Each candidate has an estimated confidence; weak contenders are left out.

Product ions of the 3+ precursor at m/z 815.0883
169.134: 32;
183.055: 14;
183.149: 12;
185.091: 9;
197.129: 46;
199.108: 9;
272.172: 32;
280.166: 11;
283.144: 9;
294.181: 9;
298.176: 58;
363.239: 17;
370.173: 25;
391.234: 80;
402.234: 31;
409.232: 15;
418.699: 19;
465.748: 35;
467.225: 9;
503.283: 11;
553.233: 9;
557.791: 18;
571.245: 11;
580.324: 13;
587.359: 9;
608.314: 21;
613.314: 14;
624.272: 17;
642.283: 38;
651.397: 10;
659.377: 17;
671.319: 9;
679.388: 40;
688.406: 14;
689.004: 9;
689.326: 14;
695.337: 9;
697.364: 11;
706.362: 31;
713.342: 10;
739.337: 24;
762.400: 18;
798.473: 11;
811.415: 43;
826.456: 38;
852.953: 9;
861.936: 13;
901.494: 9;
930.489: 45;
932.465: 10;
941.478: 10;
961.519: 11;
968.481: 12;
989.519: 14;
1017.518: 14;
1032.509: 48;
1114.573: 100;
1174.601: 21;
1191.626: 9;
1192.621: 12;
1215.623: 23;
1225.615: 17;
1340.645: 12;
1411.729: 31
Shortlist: {"AAGGAGADAPPPVPVTPSPASTATPASK": "fairly confident, 90%"}
Mods: none; Molecular formula: C106H171N29O37; Bonds covered: 11 of 27; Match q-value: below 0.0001; Species: Ectocarpus siliculosus
Peak identities:
- 169.134: PV-CO internal
- 185.091: PS internal
- 197.129: PV internal
- 199.108: TP internal
- 280.166: PVT-H2O internal
- 294.181: PPV internal
- 298.176: PVT internal
- 391.234: PPPV internal
- 402.234: y4
- 465.748: y10 2+
- 503.283: y5
- 553.233: b8-H2O
- 557.791: y12 2+
- 571.245: b8
- 587.359: PPPVPV internal
- 608.314: y13 2+
- 624.272: b9-H2O
- 642.283: b9
- 697.364: y15-H2O 2+
- 739.337: b10
- 762.400: y8
- 901.494: y19 2+
- 930.489: y10
- 1017.518: y11
- 1032.509: b13
- 1114.573: y12
- 1215.623: y13

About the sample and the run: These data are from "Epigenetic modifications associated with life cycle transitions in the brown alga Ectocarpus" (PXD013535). Species: Ectocarpus siliculosus. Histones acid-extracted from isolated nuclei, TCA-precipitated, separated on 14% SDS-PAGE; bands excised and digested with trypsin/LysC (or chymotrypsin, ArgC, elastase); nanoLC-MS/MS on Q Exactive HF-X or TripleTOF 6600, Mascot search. Conditions of this sample: strain: Ec32; material: histones from isolated nuclei; extract: acid-extracted histones, SDS-PAGE gel band, protease digest. The digesting enzyme was trypsin. MS/MS on Q Exactive HF-X, fragmentation by HCD.